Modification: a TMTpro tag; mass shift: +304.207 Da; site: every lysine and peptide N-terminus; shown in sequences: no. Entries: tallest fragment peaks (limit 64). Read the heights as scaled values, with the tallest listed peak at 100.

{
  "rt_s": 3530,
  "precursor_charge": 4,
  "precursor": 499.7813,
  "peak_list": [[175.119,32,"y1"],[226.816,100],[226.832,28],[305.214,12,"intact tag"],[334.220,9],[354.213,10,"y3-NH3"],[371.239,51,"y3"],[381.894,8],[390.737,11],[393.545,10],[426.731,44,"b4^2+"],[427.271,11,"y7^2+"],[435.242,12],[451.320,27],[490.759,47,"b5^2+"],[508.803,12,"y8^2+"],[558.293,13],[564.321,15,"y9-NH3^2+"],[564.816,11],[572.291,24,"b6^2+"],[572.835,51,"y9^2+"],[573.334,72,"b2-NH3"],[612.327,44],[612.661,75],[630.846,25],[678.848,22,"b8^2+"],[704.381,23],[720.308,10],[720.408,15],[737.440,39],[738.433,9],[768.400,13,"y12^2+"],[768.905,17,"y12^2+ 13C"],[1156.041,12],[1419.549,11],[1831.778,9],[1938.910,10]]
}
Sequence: REFDQYVNLRPVR (99%)
Elemental formula: C83[13C]7H143N25[15N]2O24
Mass error: -0.7 ppm
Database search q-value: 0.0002

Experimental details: Proteolytic enzyme: trypsin. Note that the instrument was Orbitrap Fusion Lumos.